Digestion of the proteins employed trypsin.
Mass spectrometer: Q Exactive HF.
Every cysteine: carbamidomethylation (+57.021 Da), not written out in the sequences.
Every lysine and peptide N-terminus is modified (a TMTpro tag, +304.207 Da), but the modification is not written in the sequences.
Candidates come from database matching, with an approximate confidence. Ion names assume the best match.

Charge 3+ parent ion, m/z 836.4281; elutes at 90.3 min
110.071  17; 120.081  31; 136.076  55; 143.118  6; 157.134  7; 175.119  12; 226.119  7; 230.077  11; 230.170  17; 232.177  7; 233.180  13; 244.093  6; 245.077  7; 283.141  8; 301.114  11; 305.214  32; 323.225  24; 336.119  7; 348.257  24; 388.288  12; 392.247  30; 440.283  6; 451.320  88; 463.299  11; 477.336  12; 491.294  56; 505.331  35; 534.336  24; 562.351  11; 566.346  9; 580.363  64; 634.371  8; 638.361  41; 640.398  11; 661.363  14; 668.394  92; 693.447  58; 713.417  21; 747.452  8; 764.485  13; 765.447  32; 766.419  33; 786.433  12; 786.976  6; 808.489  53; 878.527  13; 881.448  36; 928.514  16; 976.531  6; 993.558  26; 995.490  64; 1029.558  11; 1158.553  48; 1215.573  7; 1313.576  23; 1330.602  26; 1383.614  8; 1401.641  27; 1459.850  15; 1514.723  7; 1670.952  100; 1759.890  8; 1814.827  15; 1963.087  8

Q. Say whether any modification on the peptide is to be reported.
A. Negative.

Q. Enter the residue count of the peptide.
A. 16 residues.

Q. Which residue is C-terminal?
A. Lysine, K.

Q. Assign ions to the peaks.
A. 120.081 = imm. F | 136.076 = imm. Y | 230.077 = int(DN) | 244.093 = int(QD) | 301.114 = int(DNA) | 305.214 = intact tag | 336.119 = int(YGD) | 451.320 = y1 | 463.299 = a1 | 491.294 = b1 | 562.351 = y2-H2O | 580.363 = y2 | 638.361 = b2 | 693.447 = y3 | 747.452 = y4-NH3 | 764.485 = y4 | 766.419 = b3 | 878.527 = y5 | 881.448 = b4 | 976.531 = y6-NH3 | 993.558 = y6 | 995.490 = b5 | 1158.553 = b6 | 1215.573 = b7 | 1313.576 = b8-NH3 | 1330.602 = b8 | 1401.641 = b9 | 1514.723 = b10 | 1814.827 = b13

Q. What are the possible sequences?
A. WFQDNYGDAIDNALEK - 99%

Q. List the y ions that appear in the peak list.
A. y1, y2, y3, y4, y5 and y6.